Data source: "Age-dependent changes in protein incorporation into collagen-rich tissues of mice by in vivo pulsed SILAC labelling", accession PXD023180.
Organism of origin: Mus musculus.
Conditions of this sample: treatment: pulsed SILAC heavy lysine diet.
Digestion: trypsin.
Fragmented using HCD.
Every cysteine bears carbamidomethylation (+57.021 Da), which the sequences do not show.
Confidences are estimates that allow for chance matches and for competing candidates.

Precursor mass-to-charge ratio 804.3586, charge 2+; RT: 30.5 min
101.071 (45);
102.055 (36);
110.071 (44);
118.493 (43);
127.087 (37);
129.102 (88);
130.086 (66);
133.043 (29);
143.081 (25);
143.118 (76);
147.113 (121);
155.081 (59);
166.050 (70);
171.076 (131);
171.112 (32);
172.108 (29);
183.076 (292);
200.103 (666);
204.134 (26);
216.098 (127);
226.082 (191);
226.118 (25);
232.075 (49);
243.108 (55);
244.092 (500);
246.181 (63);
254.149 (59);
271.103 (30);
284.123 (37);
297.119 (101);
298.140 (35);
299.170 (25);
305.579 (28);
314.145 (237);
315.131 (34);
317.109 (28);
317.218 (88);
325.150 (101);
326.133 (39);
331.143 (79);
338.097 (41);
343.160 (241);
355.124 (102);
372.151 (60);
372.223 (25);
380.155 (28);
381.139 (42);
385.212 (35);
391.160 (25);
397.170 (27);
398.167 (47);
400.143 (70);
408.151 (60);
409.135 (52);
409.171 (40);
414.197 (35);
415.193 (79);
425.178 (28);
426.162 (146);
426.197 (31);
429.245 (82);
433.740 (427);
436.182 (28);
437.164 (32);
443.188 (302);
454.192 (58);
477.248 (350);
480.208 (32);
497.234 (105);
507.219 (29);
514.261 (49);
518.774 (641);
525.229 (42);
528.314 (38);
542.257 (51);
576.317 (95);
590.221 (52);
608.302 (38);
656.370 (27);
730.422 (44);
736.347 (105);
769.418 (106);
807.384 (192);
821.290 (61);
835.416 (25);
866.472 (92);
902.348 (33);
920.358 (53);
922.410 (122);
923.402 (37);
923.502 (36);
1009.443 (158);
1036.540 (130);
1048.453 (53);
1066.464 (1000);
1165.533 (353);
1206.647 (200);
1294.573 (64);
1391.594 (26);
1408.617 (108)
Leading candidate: AQNEVGSDACVCAVK (very strong)
Mods: only the fixed ones
Share of listed intensity explained: 64%
Backbone bonds with an ion: 13 of 14
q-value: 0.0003
Species: Mus musculus
Observed mass: 1606.703 Da
Assigned peaks: 101.071 -> Imm-Q, 102.055 -> Imm-E, 129.102 -> y1-H2O, 130.086 -> y1-NH3, 133.043 -> Imm-C(cam), 143.118 -> int(AV-CO), 147.113 -> y1, 171.112 -> int(AV), 172.108 -> a2, 183.076 -> b2-NH3, 200.103 -> b2, 216.098 -> int(NE-CO), 226.082 -> int(NE-H2O), 232.075 -> int(AC), 243.108 -> int(QN), 244.092 -> int(NE), 246.181 -> y2, 297.119 -> b3-NH3, 314.145 -> b3, 317.218 -> y3, 325.150 -> int(NEV-H2O), 331.143 -> int(ACV), 343.160 -> int(NEV), 372.151 -> int(QNE), 415.193 -> a4, 425.178 -> b4-H2O, 426.162 -> b4-NH3, 443.188 -> b4, 477.248 -> y4, 514.261 -> a5, 525.229 -> b5-NH3, 542.257 -> b5, 576.317 -> y5, 736.347 -> y6, 807.384 -> y7, 922.410 -> y8, 1009.443 -> y9, 1048.453 -> y10-H2O, 1066.464 -> y10, 1165.533 -> y11, 1294.573 -> y12, 1391.594 -> y13-NH3, 1408.617 -> y13